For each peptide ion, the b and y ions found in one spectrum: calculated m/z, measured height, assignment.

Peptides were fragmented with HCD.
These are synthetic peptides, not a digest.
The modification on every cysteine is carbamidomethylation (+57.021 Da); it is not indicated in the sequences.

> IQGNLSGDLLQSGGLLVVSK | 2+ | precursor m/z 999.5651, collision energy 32
- 147.113	21 [y1]
- 234.145	68 [y2]
- 242.150	21 [b2]
- 299.171	17 [b3]
- 333.213	100 [y3]
- 413.214	15 [b4]
- 432.282	59 [y4]
- 526.298	10 [b5]
- 545.366	35 [y5]
- 715.471	21 [y7]
- 772.493	34 [y8]
- 859.525	59 [y9]
- 987.583	55 [y10]
- 1011.547	10 [b10]
- 1100.667	38 [y11]
- 1213.751	18 [y12]
- 1328.778	21 [y13]
- 1385.800	51 [y14]
- 1472.832	58 [y15]

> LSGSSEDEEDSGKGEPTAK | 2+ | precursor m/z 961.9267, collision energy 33
- 147.113	10 [y1]
- 201.123	11 [b2]
- 218.150	17 [y2]
- 258.145	1 [b3]
- 319.198	7 [y3]
- 345.177	8 [b4]
- 416.250	100 [y4]
- 432.209	2 [b5]
- 545.293	7 [y5]
- 561.251	5 [b6]
- 602.314	41 [y6]
- 624.291	5 [y12(2+)]
- 676.278	11 [b7]
- 681.805	7 [y13(2+)]
- 730.409	9 [y7]
- 746.326	6 [y14(2+)]
- 754.305	1 [b15(2+)]
- 787.431	21 [y8]
- 789.842	20 [y15(2+)]
- 805.321	5 [b8]
- 833.358	16 [y16(2+)]
- 853.355	9 [b17(2+)]
- 861.869	48 [y17(2+)]
- 874.463	44 [y9]
- 888.874	3 [b18(2+)]
- 905.385	46 [y18(2+)]
- 934.364	4 [b9]
- 989.490	34 [y10]
- 1049.391	9 [b10]
- 1118.532	25 [y11]
- 1136.423	1 [b11]
- 1247.575	23 [y12]
- 1321.539	3 [b13]
- 1362.602	24 [y13]
- 1378.560	3 [b14]
- 1491.645	7 [y14]
- 1507.603	16 [b15]
- 1578.677	8 [y15]

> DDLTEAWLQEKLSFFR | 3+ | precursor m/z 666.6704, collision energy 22
- 175.119	3 [y1]
- 231.061	17 [b2]
- 344.145	17 [b3]
- 445.193	15 [b4]
- 527.788	10 [y8(2+)]
- 574.235	5 [b5]
- 584.330	17 [y9(2+)]
- 645.273	7 [b6]
- 677.369	25 [y10(2+)]
- 712.888	38 [y11(2+)]
- 777.409	50 [y12(2+)]
- 827.933	100 [y13(2+)]
- 884.475	28 [y14(2+)]